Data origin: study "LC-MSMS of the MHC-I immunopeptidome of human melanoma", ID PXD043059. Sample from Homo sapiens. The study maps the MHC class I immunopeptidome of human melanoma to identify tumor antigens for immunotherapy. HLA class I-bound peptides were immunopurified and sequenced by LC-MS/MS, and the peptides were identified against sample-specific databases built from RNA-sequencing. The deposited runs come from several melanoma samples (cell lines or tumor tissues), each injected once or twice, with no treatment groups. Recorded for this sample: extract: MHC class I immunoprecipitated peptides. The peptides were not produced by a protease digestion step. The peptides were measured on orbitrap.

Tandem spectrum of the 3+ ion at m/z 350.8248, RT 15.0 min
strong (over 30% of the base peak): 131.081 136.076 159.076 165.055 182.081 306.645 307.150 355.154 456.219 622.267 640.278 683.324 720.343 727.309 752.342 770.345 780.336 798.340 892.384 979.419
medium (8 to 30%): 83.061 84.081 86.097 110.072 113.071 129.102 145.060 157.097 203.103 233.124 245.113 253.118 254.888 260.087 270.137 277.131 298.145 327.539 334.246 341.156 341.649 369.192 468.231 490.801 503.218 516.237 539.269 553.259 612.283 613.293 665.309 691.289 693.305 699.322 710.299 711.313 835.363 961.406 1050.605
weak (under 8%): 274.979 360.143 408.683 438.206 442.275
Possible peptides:
#1 ASGDSRHSAY | almost certain
Calculated mass: 1049.4526 Da
Matched intensity: 45%
Bonds covered: 7 of 9
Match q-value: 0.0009
Organism: Homo sapiens
Precursor neutral mass: 1049.453 Da
Order not shown by the fragments: S5-H7
Matched peaks: [(110.072, "imm H"), (131.081, "a2"), (136.076, "imm Y"), (159.076, "b2"), (182.081, "y1"), (253.118, "y2"), (260.087, "internal SGD"), (468.231, "internal SRHS"), (683.324, "a7"), (693.305, "b7-H2O"), (711.313, "b7"), (720.343, "y6"), (770.345, "a8"), (780.336, "b8-H2O"), (798.340, "b8"), (835.363, "y7"), (892.384, "y8"), (961.406, "y9-H2O"), (979.419, "y9")]